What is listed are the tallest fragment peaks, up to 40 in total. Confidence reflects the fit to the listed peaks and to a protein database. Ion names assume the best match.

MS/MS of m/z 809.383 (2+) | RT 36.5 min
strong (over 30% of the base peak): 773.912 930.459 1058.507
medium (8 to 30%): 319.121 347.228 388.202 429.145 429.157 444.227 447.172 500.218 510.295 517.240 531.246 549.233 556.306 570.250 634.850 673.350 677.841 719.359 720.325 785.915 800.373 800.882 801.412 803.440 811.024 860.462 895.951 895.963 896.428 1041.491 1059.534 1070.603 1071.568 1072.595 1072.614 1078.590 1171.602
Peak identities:
ion	m/z
y3	347.228
y4	510.295
y5	673.350
y6	801.412
y7	930.459
y8	1058.507
y9	1171.602
b4	447.172
y8-NH3	1041.491
b4-H2O	429.157
p-H2O++	800.373
p-NH3++	800.882
internal QEQY	549.233
Top candidate: DTTEIQEQYYLSK [99%]
Chemical formula: C71H108N16O27; Calculated mass: 1616.7570 Da; Matched intensity: 39%; Organism: Candidatus Lokiarchaeum

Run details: The sample was prepared from Candidatus Lokiarchaeum ossiferum. Sample details: material: formaldehyde-crosslinked cell lysate; treatment: IgG beads (control); extract: immunoprecipitation, on-bead digest. Proteins were proteolysed with trypsin. The instrument used was timsTOF HT.